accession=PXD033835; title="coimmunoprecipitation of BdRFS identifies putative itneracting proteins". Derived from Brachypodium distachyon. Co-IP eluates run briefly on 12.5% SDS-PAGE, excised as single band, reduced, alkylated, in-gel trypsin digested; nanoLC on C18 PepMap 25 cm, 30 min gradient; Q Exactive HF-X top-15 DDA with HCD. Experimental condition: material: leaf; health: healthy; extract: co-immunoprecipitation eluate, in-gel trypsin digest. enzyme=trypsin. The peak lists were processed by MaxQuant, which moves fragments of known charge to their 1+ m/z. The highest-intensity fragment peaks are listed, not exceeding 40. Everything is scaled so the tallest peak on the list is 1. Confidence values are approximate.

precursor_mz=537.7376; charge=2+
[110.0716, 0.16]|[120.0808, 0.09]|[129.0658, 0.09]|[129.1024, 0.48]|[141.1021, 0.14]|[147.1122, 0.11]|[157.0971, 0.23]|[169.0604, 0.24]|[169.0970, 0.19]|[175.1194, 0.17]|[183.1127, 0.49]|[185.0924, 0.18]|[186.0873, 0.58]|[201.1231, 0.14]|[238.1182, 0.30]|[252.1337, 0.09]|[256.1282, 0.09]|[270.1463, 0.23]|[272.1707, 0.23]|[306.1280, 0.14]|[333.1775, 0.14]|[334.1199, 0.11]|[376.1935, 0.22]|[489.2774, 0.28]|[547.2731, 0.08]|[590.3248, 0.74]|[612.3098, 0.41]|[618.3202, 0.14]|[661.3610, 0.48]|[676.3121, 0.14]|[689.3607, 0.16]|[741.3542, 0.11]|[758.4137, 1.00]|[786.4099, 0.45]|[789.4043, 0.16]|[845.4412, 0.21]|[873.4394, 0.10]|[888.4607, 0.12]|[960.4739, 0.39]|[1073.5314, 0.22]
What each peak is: {"175.12": "y1 +R", "272.17": "y2 +P", "612.31": "y5 +PNE", "741.35": "y6 +E", "334.12": "b2 +M[Oxidation]W", "306.13": "a2"}
Likeliest peptide: M[Oxidation]WEPNEPR
Match probability: 90%
Mods: oxidation on M1
Monoisotopic mass: 1073.4600 Da
Precursor error: +0.6 ppm
Bonds covered: 4 of 7
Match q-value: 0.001
Source protein: CobW C-terminal domain-containing protein (LOC100836558, I1IDJ6)
Protein positions: 406-413
Protein's organism: Brachypodium distachyon